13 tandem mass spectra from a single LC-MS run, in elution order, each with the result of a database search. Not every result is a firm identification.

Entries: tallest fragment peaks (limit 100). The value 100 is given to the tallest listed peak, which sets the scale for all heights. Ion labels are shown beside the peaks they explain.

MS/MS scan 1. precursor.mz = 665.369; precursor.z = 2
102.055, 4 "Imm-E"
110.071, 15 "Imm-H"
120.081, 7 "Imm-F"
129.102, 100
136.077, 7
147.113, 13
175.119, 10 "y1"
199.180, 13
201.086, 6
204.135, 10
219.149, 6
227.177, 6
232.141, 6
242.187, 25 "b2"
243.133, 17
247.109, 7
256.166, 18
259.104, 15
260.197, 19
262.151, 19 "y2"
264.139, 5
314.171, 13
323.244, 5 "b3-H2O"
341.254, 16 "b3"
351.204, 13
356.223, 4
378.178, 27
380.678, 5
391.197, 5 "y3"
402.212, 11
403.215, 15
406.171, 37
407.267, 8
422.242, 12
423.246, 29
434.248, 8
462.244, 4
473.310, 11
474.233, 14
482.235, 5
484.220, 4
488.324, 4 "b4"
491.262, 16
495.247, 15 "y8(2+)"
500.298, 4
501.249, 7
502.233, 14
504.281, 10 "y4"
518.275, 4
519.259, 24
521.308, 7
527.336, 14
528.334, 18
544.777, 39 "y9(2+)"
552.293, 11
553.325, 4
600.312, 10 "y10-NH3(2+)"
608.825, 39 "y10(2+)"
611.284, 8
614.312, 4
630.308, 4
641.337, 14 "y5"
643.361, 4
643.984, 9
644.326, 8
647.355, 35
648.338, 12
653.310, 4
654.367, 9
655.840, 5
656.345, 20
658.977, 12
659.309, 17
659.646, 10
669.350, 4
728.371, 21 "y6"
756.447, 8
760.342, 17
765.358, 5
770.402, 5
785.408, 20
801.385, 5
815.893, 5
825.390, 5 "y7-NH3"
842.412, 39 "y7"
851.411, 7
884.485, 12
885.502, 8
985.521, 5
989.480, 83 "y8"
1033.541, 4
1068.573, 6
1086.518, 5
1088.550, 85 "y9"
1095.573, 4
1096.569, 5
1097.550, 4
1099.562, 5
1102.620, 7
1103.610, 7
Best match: IKVFNSHLESR [high, 99%]

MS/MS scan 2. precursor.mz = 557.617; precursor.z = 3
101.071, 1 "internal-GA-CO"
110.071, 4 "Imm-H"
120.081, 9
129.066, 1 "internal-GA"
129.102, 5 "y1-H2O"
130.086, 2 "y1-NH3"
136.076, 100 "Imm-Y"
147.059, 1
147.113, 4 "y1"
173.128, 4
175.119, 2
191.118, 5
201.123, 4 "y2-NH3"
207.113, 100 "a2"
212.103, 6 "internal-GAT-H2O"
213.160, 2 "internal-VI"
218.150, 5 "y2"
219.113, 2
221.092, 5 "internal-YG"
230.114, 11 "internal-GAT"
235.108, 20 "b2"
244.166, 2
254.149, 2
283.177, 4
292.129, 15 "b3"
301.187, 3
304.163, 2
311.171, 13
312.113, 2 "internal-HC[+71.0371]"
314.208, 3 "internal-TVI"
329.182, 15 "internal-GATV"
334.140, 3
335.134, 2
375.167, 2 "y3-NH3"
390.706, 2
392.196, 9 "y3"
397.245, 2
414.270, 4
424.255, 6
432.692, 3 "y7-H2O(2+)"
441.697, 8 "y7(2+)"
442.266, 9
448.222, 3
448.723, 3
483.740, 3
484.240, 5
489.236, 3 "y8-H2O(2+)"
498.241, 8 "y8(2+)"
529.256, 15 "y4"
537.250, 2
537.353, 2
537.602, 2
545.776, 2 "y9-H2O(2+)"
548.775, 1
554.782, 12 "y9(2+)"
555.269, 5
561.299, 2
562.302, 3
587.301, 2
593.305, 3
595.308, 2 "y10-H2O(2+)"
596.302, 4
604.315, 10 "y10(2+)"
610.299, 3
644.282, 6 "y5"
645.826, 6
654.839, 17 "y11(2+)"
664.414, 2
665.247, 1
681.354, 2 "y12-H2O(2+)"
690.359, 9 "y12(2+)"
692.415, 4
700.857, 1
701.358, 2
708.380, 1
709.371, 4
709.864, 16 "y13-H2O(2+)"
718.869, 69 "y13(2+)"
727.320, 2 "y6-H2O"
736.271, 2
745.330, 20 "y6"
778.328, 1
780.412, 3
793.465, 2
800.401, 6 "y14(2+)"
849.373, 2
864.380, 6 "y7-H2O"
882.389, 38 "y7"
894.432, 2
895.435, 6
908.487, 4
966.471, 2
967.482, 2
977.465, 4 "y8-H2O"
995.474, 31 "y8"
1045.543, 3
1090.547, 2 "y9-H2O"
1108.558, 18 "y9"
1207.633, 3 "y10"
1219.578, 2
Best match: AYGATVILHTDHC[+71.0371]AK [fairly high, 90%]

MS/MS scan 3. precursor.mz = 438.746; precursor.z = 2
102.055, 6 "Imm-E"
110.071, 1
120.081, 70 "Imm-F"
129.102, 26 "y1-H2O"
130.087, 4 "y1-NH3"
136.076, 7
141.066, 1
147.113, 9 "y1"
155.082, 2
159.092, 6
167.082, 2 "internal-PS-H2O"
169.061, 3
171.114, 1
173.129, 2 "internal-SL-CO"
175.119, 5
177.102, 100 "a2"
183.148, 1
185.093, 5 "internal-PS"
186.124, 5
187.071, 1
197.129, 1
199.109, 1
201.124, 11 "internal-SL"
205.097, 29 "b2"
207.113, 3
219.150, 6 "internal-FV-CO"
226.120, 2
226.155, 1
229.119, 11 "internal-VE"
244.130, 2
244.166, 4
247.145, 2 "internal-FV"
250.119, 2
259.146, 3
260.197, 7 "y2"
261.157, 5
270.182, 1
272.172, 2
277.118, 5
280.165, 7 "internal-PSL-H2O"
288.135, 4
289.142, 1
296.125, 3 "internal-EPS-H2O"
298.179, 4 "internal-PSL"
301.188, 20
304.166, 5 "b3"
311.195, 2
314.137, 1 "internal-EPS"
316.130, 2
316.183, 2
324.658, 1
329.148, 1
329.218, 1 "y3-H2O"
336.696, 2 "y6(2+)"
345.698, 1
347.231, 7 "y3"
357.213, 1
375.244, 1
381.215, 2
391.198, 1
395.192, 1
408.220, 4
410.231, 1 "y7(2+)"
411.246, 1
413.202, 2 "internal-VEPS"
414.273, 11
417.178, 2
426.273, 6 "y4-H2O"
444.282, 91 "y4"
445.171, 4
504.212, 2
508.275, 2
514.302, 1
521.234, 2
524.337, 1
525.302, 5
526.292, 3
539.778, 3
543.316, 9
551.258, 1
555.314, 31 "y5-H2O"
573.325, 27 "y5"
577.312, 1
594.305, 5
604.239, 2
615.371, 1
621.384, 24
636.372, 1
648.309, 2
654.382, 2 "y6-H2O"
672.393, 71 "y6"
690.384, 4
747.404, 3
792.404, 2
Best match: GFVEPSLK [high, 99%]

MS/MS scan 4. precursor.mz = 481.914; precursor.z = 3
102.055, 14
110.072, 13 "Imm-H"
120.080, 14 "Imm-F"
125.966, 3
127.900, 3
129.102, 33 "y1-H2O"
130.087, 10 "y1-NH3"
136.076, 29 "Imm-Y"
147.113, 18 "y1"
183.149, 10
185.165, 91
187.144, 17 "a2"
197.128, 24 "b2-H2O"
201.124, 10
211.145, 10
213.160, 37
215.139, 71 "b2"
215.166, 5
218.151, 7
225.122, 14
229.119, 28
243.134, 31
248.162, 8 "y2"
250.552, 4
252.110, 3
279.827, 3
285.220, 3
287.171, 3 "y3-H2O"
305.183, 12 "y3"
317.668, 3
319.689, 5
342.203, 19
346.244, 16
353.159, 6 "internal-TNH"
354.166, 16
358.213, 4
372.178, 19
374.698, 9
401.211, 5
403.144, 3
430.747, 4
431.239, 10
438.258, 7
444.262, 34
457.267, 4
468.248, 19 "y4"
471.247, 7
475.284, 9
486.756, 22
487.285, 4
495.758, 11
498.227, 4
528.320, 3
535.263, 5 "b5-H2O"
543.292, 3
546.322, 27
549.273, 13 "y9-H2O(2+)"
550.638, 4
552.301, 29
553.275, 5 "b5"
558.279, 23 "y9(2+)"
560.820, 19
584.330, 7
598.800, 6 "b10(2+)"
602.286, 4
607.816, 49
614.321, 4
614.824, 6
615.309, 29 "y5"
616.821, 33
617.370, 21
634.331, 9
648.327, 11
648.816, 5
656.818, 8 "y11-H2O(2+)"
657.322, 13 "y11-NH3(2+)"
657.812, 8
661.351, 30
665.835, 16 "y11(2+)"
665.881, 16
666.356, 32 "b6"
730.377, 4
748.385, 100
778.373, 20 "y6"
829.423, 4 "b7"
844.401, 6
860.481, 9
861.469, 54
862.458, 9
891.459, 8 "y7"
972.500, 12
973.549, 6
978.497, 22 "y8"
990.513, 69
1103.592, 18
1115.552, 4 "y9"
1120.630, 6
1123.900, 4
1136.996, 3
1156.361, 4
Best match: ITNHSLYFYGTK [high, 99%]

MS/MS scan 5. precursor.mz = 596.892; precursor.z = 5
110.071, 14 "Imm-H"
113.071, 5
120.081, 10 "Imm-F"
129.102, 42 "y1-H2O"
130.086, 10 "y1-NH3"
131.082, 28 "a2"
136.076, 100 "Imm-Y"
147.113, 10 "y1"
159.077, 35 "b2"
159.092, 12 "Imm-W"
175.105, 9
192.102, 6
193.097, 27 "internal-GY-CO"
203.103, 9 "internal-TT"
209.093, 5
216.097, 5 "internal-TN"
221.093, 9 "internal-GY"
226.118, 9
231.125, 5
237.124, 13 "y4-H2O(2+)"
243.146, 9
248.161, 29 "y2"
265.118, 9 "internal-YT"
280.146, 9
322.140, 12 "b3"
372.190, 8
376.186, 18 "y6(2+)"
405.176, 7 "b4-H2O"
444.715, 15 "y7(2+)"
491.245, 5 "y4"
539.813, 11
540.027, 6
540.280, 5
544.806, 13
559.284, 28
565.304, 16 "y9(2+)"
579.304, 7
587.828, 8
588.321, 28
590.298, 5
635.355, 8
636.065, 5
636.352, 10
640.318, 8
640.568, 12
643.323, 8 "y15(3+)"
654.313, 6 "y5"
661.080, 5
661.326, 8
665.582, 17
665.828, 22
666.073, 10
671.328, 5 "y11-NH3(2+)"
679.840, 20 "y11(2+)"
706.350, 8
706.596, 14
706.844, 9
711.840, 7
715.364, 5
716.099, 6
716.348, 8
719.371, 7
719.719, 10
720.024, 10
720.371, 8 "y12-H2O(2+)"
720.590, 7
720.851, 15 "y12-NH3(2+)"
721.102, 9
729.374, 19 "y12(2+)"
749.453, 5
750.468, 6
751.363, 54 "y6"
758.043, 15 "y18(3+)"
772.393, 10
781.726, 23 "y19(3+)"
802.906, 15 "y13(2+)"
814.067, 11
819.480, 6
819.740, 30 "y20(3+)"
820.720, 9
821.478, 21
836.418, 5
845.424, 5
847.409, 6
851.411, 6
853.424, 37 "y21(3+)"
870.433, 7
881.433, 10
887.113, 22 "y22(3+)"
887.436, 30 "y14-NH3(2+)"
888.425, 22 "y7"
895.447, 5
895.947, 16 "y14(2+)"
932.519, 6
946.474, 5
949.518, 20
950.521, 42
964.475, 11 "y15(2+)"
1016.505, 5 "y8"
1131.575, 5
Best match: TGYTTNADTKHWFVNDLKHPYNETK [high, 99%]

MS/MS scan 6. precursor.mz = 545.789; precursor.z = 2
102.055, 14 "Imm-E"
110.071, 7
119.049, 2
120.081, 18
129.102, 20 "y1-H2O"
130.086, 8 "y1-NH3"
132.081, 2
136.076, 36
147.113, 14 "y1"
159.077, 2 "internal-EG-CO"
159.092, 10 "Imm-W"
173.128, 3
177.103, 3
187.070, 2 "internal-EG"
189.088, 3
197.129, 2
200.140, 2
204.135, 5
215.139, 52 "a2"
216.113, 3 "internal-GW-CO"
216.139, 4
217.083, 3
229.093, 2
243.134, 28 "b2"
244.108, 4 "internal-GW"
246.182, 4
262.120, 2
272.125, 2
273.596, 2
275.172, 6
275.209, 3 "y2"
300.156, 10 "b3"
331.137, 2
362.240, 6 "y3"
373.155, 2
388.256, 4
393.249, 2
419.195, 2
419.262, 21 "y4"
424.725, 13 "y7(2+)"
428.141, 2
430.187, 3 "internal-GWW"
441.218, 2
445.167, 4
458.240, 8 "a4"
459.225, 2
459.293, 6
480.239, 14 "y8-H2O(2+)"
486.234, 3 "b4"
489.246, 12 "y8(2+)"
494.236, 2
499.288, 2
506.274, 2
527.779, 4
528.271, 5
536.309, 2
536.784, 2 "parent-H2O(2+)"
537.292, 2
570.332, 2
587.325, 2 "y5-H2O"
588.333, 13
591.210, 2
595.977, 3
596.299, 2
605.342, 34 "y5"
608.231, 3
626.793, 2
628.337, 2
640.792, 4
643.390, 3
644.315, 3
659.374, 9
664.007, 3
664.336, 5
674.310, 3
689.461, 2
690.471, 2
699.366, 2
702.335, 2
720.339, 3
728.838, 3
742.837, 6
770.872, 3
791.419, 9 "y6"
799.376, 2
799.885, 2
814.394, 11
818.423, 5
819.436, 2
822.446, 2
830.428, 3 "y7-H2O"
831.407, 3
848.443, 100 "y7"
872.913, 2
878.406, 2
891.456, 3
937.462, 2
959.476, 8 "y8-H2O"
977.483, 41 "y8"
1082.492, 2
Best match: LEGWWGSKK [high, 99%]
Likely interfering peptide: AKAEVEADYAEALAGK (3+, m/z 545.95): 200.14: b2; 204.14: y2; 275.17: y3; 388.26: y4; 459.29: y5; 499.29: b5; 588.33: y6; 659.37: y7; 699.37: b7; 814.39: b8; 937.46: y9

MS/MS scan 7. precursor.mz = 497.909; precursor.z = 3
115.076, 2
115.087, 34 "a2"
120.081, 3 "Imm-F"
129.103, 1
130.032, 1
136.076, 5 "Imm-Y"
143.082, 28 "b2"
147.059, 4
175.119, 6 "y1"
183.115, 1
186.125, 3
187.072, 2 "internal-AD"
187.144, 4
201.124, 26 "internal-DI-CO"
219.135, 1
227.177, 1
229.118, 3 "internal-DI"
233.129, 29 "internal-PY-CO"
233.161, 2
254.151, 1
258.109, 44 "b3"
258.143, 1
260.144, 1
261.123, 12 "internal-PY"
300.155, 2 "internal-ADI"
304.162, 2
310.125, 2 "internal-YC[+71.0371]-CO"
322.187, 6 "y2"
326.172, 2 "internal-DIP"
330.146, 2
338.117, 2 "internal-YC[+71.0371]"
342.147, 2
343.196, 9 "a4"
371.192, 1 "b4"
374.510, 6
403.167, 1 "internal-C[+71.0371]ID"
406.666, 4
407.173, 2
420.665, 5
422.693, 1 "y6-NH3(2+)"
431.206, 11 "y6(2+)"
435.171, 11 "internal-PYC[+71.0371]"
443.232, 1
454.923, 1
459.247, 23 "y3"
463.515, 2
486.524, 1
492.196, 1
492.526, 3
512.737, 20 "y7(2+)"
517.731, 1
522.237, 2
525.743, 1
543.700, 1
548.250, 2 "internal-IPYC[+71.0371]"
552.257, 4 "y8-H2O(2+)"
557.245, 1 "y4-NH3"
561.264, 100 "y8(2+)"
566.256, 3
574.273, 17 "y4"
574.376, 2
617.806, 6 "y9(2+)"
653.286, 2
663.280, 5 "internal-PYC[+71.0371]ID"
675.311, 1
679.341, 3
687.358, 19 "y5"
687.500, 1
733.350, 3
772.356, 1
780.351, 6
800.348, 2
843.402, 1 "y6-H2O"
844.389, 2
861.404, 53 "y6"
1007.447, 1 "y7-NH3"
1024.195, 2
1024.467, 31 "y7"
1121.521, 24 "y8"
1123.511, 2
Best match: AADIPYC[+71.0371]IDHFR [fairly high, 90%]

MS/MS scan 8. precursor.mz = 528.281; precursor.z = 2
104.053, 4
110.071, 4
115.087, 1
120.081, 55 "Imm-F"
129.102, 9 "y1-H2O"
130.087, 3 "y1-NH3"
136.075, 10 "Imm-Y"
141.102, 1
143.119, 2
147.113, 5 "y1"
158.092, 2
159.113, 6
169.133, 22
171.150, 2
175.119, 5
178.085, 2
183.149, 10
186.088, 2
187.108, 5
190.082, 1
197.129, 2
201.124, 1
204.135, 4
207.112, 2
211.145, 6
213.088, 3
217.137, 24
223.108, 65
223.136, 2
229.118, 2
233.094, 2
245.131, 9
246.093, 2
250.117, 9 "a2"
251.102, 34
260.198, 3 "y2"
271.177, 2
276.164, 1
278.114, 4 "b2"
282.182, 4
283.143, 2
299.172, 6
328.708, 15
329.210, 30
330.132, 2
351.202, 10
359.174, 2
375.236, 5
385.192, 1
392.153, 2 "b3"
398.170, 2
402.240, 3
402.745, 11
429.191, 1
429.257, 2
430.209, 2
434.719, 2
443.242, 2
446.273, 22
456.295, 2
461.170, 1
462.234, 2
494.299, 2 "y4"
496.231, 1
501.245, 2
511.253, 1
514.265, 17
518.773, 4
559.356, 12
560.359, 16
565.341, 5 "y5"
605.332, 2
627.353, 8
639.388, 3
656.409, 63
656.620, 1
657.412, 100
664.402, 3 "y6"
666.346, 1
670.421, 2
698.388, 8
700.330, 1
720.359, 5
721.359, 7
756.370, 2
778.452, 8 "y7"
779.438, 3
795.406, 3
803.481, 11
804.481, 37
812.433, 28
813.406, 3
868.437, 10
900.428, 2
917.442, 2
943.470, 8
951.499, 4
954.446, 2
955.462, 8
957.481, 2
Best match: NYNVASFIK [fairly high, 90%]
Likely interfering peptide: SYFPIAVTR (2+, m/z 527.29): 175.12: y1; 251.10: b2; 375.24: y3; 398.17: b3; 446.27: y4; 559.36: y5; 656.41: y6; 803.48: y7

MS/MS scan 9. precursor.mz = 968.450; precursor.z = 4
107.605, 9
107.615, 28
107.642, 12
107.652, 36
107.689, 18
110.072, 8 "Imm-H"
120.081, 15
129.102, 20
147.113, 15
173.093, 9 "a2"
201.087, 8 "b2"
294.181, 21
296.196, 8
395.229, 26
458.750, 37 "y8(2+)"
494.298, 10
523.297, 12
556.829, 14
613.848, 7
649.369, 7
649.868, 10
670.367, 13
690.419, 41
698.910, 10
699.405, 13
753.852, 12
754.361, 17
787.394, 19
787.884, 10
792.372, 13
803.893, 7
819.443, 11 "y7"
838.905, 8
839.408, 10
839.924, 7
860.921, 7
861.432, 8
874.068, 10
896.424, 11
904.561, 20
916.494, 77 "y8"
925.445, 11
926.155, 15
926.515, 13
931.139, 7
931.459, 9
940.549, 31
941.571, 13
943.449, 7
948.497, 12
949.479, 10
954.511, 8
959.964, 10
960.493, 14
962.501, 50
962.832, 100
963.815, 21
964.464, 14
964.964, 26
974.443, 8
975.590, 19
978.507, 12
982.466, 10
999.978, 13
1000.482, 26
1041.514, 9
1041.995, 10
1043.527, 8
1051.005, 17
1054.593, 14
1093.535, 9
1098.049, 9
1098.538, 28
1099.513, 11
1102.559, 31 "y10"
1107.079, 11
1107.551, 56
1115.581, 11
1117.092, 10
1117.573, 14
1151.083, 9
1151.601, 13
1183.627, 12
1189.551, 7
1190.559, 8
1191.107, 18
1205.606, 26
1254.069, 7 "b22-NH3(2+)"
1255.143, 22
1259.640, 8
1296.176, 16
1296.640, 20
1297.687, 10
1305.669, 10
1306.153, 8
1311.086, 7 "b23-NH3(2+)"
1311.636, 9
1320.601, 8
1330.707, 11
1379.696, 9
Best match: EAADSDEEEIEKAEKHVEDLQQNMGEPSEMALIR [low, 60%]; else something unlisted [low, 40%]
Likely interfering peptide: KGLSHFFMGSIGEDVANHATIPVVTFK (3+, m/z 968.17): 147.11: y1; 294.18: y2; 395.23: y3; 494.30: y4; 523.30: b5; 670.37: b6; 690.42: y6; 975.59: y9

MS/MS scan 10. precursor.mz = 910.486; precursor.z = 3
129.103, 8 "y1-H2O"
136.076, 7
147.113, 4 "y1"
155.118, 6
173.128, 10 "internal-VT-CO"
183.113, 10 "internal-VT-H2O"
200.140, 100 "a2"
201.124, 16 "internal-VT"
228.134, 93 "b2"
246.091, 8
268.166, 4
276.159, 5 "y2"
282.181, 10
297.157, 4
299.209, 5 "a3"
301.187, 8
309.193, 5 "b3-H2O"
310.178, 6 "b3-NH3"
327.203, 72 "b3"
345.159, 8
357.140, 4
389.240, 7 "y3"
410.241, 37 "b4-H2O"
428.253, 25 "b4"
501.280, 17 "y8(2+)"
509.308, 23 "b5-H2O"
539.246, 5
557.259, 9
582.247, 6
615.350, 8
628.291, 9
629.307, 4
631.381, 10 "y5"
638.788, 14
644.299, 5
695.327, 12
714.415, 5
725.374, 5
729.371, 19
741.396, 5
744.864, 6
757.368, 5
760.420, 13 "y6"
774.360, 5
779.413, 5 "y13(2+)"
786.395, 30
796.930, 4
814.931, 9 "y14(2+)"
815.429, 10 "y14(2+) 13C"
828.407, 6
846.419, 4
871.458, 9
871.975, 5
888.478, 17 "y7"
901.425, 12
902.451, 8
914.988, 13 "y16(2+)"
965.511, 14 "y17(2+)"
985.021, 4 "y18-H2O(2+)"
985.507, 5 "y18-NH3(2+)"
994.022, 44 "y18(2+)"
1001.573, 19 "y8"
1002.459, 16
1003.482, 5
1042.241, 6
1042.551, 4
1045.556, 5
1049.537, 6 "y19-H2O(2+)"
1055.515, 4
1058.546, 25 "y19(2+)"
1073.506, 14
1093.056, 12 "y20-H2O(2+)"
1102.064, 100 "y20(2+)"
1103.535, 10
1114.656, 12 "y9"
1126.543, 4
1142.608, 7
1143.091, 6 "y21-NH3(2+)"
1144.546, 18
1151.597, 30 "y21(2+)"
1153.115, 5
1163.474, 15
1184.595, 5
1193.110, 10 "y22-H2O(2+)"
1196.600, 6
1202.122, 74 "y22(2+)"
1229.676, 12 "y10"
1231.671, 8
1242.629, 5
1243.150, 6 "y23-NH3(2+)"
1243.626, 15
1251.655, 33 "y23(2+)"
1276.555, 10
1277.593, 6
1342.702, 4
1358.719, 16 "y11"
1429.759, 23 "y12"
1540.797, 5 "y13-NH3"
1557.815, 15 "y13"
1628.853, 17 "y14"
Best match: NLVTVSEGTSLAQAEDILQENKIEK [fairly high, 90%]
Likely interfering peptide: NMVTGAAQM(ox)DGAILVVAATDGPMPQTR (3+, m/z 911.11): 246.09: b2; 345.16: b3; 729.37: y6; 786.40: y7; 901.43: y8; 1073.51: y10; 1144.55: y11

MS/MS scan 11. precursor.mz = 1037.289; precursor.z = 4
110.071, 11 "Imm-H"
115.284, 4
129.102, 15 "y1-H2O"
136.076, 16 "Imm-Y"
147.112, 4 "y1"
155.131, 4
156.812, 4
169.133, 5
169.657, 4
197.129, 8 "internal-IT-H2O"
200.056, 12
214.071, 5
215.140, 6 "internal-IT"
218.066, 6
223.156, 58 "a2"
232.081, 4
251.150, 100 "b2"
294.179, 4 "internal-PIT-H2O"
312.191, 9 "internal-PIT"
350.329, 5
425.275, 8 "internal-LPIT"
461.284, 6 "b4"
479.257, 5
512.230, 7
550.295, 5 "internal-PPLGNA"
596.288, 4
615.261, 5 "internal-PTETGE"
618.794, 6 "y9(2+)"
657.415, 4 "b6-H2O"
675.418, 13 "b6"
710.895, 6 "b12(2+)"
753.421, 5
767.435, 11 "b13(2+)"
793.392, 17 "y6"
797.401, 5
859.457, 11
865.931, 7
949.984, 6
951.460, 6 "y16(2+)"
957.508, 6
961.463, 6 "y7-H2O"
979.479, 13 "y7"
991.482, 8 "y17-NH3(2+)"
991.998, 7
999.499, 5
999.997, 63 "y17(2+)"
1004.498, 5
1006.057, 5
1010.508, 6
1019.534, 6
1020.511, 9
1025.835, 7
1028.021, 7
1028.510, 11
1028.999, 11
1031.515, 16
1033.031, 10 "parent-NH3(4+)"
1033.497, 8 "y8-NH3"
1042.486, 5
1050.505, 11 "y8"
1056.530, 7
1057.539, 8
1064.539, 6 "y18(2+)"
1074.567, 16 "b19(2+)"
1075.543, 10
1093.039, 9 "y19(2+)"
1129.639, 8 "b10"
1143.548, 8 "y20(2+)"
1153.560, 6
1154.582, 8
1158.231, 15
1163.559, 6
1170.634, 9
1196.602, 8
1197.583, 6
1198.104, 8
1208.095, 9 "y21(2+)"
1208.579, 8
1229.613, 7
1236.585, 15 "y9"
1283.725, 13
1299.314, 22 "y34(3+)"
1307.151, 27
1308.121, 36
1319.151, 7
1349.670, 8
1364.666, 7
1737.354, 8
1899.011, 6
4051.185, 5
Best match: HLPITLPEVEKYLPTETGEPPLGNANVWAWC[+71.0371]TKENK [fairly high, 90%]

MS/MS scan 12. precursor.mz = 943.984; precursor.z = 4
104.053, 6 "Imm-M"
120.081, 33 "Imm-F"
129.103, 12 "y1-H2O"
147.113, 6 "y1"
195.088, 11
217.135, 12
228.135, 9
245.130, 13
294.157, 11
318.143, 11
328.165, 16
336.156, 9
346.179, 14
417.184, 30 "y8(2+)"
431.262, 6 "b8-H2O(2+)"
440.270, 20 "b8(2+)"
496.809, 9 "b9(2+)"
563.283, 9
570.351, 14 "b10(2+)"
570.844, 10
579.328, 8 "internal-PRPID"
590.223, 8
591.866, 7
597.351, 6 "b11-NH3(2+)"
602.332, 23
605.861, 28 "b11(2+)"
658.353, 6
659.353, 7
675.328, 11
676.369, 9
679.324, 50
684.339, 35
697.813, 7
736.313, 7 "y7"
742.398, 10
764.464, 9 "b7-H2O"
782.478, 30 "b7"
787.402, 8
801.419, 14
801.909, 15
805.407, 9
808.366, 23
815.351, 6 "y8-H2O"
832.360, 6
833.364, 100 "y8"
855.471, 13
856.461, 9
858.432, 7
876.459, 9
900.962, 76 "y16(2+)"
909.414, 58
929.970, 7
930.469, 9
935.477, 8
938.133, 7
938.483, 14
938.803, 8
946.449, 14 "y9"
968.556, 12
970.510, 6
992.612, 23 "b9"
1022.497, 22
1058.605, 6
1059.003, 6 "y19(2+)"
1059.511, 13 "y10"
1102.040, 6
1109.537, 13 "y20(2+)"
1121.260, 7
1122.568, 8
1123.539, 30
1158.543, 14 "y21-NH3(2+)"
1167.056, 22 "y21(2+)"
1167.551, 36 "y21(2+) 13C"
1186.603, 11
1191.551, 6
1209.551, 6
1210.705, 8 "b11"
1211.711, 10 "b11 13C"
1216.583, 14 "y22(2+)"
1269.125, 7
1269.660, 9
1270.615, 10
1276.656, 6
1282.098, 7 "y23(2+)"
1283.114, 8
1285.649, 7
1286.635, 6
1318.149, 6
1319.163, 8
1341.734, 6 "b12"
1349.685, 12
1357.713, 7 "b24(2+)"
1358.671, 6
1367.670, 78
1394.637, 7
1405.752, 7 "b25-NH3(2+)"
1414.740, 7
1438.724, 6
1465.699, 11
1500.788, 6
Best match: EALKLNIPIFAMVDTNSDPRPIDYIIPSNDDASK [fairly high, 90%]

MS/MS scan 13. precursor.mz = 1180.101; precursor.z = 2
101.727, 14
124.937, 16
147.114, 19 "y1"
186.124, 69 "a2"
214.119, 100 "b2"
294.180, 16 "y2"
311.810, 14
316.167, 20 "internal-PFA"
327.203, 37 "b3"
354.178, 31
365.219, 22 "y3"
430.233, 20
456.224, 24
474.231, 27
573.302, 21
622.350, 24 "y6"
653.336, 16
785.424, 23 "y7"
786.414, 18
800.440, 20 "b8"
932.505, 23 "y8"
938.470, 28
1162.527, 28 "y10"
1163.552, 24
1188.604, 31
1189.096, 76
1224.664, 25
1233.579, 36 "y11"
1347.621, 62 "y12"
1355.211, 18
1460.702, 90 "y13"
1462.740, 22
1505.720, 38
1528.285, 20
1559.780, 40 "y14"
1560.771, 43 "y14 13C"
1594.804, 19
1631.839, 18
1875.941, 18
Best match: NVITGPFAVLNADDFYGSLAFK [high, 99%]

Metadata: The study covers Cellulophaga lytica and Pseudosulfitobacter pseudonitzschiae. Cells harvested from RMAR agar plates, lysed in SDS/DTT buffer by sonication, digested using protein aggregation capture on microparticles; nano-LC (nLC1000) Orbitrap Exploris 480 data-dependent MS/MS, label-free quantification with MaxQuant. The sample: material: cells from agar colonies; medium: RMAR agar (1.2% agar). The digesting enzyme was trypsin. Spectra from Orbitrap Exploris 480, fragmentation method HCD.